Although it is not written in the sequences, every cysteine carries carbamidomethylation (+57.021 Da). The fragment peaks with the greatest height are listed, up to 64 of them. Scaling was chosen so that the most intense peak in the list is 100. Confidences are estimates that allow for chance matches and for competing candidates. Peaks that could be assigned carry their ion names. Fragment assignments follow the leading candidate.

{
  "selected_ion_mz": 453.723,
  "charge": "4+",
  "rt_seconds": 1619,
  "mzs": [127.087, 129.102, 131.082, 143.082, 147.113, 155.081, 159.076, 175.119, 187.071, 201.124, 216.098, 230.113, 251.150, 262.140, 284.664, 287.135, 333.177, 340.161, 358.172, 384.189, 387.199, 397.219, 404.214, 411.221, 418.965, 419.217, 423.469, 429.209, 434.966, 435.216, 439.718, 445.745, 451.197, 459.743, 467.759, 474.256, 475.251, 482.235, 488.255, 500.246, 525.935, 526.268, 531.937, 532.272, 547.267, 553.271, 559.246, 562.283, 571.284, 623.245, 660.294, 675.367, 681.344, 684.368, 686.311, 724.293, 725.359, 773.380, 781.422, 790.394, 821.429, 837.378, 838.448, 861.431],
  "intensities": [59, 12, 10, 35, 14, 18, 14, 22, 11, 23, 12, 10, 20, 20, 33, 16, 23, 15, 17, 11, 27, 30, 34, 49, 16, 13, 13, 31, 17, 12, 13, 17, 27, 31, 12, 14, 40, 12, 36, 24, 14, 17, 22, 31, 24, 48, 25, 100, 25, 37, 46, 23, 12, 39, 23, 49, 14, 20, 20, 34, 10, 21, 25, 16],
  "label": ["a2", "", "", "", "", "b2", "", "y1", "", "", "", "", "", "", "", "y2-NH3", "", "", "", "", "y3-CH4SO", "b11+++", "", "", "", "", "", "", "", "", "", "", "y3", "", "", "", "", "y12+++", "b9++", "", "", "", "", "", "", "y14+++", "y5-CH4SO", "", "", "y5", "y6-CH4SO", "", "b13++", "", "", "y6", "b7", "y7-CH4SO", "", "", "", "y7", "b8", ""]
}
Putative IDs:
#1 GPGREVELHLTGN[Deamidated]M[Oxidation]ER, 98%
Explained intensity: 35% | Bond coverage: 9 of 15 | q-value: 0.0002

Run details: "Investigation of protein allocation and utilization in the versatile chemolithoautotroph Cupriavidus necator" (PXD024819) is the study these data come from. Material from Cupriavidus necator H16 was analysed. Sample details: strain: H16 (DSM 428); genome: GCA_000009285.2; material: whole cells; setting: chemostat steady state; medium: minimal medium, ammonium limitation (fructose carbon source); dilution rate: 0.20 per hour. The proteins underwent trypsin digestion. MS2 spectra: HCD, acquired on Q Exactive HF.